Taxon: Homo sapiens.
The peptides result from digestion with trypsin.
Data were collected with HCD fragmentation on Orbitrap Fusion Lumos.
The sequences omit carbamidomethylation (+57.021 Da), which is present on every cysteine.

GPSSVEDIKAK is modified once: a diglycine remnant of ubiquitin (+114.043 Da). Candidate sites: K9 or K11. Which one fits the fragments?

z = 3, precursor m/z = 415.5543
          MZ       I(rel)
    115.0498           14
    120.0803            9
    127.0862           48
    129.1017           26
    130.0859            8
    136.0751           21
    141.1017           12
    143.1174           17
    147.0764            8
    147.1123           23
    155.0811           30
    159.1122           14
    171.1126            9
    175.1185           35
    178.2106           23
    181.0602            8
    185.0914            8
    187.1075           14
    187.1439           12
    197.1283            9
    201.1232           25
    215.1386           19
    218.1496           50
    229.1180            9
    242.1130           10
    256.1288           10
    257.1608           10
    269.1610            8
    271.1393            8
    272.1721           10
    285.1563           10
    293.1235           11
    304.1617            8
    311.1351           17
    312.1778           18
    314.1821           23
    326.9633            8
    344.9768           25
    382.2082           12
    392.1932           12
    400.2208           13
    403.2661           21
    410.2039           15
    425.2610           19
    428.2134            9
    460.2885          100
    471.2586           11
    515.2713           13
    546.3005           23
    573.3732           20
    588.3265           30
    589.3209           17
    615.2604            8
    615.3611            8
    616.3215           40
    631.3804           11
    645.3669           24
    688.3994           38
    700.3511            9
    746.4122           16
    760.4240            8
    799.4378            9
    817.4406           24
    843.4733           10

It sits on K9: GPSSVEDIK(gg)AK. The modification must be on K9, not on K11, to fit y1 at 147.1123 and y2 at 218.1496.

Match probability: 0.99
What each peak is:
127.0862 a2
129.1017 y1-H2O
130.0859 y1-NH3
147.1123 y1
155.0811 b2
201.1232 y2-NH3
218.1496 y2
242.1130 b3
311.1351 b4-H2O
400.2208 y6-H2O^2
410.2039 b5-H2O
428.2134 b5
460.2885 y3
471.2586 int(DIK(gg))
573.3732 y4
615.2604 int(PSSVED)
688.3994 y5
799.4378 y6-H2O
817.4406 y6